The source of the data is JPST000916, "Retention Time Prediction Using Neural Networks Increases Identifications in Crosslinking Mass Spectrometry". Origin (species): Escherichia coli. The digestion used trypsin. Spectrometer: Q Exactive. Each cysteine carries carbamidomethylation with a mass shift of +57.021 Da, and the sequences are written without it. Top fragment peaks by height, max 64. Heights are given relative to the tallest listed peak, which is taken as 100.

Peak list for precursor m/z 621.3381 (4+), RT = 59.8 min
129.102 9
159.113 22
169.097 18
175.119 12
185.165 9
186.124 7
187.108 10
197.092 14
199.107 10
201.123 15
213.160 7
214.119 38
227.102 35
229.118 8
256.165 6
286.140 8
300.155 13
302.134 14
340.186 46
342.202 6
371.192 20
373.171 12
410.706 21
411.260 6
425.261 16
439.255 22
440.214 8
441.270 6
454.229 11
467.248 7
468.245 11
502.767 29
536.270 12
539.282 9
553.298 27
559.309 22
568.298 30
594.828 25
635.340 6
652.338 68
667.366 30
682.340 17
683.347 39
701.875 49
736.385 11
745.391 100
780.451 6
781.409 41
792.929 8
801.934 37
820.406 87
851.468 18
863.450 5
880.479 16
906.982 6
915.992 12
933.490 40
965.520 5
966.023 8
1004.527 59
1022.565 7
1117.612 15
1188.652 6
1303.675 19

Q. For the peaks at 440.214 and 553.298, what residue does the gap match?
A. Gap 113.084: leucine or isoleucine (L/I), residue mass 113.084.

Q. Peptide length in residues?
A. Residue count: 22.

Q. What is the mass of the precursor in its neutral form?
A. 2481.323 Da; that is (m/z − 1.00728) times 4.

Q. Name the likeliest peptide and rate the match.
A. VNPELVEVLSVDALAIHEEHLR
P(correct): 99%
Other candidates: nothing close

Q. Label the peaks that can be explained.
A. 159.113 -> int(SV-CO); 169.097 -> int(SV-H2O); 175.119 -> y1; 185.165 -> int(LV-CO); 186.124 -> a2; 187.108 -> int(SV); 197.092 -> b2-NH3; 199.107 -> int(PE-CO); 201.123 -> int(LS); 213.160 -> int(LV); 214.119 -> b2; 227.102 -> int(PE); 229.118 -> int(VE); 256.165 -> int(ALA); 286.140 -> int(VDA); 300.155 -> int(DAL); 302.134 -> int(SVD); 340.186 -> int(PEL); 342.202 -> int(ELV); 371.192 -> int(DALA); 373.171 -> int(SVDA); 410.706 -> y6^2; 425.261 -> y3; 439.255 -> int(PELV); 440.214 -> b4; 441.270 -> int(LVEV); 454.229 -> int(NPEL); 467.248 -> y7^2; 502.767 -> y8^2; 536.270 -> b5-NH3; 553.298 -> b5; 559.309 -> y9^2; 568.298 -> int(PELVE); 594.828 -> y10^2; 635.340 -> b6-NH3; 652.338 -> y11^2; 667.366 -> int(PELVEV); 683.347 -> y5; 701.875 -> y12^2; 736.385 -> y13-H2O^2; 745.391 -> y13^2; 781.409 -> b7; 792.929 -> y14-H2O^2; 801.934 -> y14^2; 820.406 -> y6; 851.468 -> y15^2; 863.450 -> b8-NH3; 880.479 -> b8; 906.982 -> y16-H2O^2; 915.992 -> y16^2; 933.490 -> y7; 965.520 -> y17^2; 966.023 -> y17^2 iso1; 1004.527 -> y8; 1117.612 -> y9; 1188.652 -> y10; 1303.675 -> y11